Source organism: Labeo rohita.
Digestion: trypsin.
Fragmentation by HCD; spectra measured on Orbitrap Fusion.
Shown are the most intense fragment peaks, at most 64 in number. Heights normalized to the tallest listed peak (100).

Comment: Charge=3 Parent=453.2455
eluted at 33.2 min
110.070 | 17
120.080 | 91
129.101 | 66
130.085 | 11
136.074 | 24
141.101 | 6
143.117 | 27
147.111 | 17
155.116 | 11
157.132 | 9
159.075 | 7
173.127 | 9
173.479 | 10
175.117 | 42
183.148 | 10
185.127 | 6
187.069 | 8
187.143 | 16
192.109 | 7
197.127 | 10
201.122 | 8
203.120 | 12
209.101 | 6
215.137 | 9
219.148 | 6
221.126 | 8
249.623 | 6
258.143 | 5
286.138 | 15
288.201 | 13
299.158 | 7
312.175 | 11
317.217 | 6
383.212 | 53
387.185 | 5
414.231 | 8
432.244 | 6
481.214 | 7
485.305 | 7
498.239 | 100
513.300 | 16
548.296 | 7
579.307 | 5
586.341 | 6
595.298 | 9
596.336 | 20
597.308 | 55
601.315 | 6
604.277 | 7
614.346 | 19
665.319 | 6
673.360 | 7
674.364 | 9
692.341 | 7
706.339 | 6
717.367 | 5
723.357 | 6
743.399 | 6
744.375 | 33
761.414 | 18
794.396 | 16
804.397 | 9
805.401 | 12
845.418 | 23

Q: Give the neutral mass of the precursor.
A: The value is 1356.715 Da, the product of (m/z − 1.00728) and 3.

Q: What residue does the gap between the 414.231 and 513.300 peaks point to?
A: The residue matching the gap of 99.069 is valine (V), residue mass 99.068.

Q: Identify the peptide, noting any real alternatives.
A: {"KVGEVTFVDAHR": "99%"}

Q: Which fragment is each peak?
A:
- H immonium, 110.070
- F immonium, 120.080
- int(GE-CO), 159.075
- int(VT-CO), 173.127
- y1, 175.117
- int(GE), 187.069
- y3++, 192.109
- int(VT), 201.122
- int(AH), 209.101
- y4++, 249.623
- int(VGE), 286.138
- y5++, 299.158
- y2, 312.175
- y3, 383.212
- int(GEVT), 387.185
- b4, 414.231
- y4-NH3, 481.214
- a5, 485.305
- y4, 498.239
- b5, 513.300
- b6-H2O, 596.336
- y5, 597.308
- b6, 614.346
- b7-H2O, 743.399
- y6, 744.375
- b7, 761.414
- y7, 845.418

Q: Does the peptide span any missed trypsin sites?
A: The number of missed sites is 1: after K1.

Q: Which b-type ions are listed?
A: b4, b5, b6 and b7.

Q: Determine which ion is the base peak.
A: The peak at m/z 498.239 belongs to y4, i.e. the last 4 residues (DAHR), charge 1+.